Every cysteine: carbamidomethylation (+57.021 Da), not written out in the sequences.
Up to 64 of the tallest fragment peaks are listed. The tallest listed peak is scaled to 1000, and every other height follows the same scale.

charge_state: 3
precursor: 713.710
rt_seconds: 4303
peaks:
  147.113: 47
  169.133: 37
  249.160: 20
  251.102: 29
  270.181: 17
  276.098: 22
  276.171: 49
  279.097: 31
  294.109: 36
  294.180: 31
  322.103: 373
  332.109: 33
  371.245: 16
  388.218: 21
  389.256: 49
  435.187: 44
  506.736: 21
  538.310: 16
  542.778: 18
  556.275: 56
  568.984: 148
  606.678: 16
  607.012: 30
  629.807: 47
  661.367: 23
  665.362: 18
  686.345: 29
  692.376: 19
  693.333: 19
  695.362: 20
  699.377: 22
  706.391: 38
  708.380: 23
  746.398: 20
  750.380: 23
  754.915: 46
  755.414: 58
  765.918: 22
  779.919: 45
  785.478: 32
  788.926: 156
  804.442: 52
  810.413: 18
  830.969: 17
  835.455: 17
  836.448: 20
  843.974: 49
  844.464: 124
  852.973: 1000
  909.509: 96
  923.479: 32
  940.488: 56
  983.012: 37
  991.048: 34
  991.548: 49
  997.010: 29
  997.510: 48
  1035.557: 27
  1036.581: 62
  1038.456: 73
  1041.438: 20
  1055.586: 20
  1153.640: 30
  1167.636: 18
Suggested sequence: (+43.01)-DYLPVGQRMPGTRFIAFK
P(correct): 99%
Mods: carbamylation on the N-terminus | Formula: C98H151N27O25S | Calculated monoisotopic mass: 2138.1095 Da | Observed mass: 2138.108 Da
Fragment assignments: y1 147.11, y2-H2O 276.17, a2 294.11, y2 294.18, b2 322.10, b3 435.19, PVGQR internal 538.31, y15 3+ 568.98, y16 3+ 606.68, y16 3+ isotope 607.01, y13-NH3 2+ 746.40, y13 2+ 754.92, y13 2+ isotope 755.41, y14 2+ 804.44, y15-H2O 2+ 843.97, y15-NH3 2+ 844.46, y15 2+ 852.97, y16 2+ 909.51, b16 2+ 923.48, y17 2+ 991.05, y17 2+ isotope 991.55, b17 2+ 997.01, b17 2+ isotope 997.51, y9 1036.58, y10 1167.64

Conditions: The specimen is from Homo sapiens. The sample: strain: U2OS; treatment: untreated; time: 0 h; extract: His10-SUMO-2 conjugate purification (denaturing). For digestion, trypsin was used. Ion dissociation was performed by HCD.